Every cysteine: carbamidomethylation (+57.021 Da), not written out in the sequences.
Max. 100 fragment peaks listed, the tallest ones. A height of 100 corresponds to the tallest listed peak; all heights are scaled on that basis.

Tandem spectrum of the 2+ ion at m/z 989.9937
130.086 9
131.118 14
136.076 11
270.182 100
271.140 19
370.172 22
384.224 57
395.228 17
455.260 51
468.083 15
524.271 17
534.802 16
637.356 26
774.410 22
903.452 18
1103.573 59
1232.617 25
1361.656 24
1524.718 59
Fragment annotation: 395.23 (y3 +TFK), 524.27 (y4 +E), 637.36 (y5 +L), 774.41 (y6 +H), 903.45 (y7 +E), 1103.57 (y9 +SL), 1232.62 (y10 +E), 1361.66 (y11 +E), 1524.72 (y12 +Y), 270.18 (b2 +LK[+27.9949]), 384.22 (b3 +N), 455.26 (b4 +A), 130.09 (y1-NH3), 271.14 (int. K[+27.9949]N), 136.08 (Imm-Y)
Plausible peptides:
#1 LK[+27.9949]NAYEESLEHLETFK 0.80
#2 [+27.9949]-LKNAYEESLEHLETFK 0.10
The doubt is over which residue is modified.

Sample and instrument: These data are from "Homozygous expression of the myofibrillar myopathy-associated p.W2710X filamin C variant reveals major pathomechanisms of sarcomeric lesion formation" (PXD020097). Taxonomy: Mus musculus. The peptides result from digestion with trypsin. Spectra were acquired on Q Exactive.